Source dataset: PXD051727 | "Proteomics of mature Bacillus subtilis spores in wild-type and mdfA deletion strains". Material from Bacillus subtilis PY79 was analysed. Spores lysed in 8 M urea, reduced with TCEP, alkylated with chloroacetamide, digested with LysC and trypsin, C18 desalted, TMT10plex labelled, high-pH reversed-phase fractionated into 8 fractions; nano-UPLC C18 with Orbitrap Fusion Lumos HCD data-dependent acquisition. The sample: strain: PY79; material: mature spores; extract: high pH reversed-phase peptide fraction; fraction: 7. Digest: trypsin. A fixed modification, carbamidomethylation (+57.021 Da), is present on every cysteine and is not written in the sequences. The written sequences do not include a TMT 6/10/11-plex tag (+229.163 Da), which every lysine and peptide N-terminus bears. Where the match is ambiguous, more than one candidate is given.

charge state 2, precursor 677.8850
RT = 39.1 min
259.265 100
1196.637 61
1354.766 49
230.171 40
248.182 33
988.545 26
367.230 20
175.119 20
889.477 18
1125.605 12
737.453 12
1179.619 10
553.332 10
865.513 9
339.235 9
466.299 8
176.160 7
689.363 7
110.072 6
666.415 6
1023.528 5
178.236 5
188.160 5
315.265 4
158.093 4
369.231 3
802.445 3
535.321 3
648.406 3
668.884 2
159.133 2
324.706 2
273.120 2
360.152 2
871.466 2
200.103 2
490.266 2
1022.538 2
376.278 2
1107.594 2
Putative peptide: HVSIAQLSDR
Chance of being right: 0.99
Alternative assignments: none
Monoisotopic mass: 1353.7568 Da; Mass error: -1.0 ppm; Share of listed intensity explained: 51%; Bond coverage: 7 of 9; From protein: Aspartate aminotransferase (aspB, P53001); Residues: 215-224; Taxon: Bacillus subtilis
Ion assignments: 110.072 (immonium H); 158.093 (y1-NH3); 175.119 (y1); 230.171 (cleaved tag); 273.120 (y2-NH3); 339.235 (a1); 360.152 (y3-NH3); 367.230 (b1); 369.231 (b5 2+); 466.299 (b2); 490.266 (y4); 535.321 (b3-H2O); 553.332 (b3); 648.406 (b4-H2O); 666.415 (b4); 668.884 (precursor-H2O 2+); 689.363 (y6); 737.453 (b5); 802.445 (y7); 865.513 (b6); 871.466 (y8-H2O); 889.477 (y8); 988.545 (y9); 1354.766 (precursor)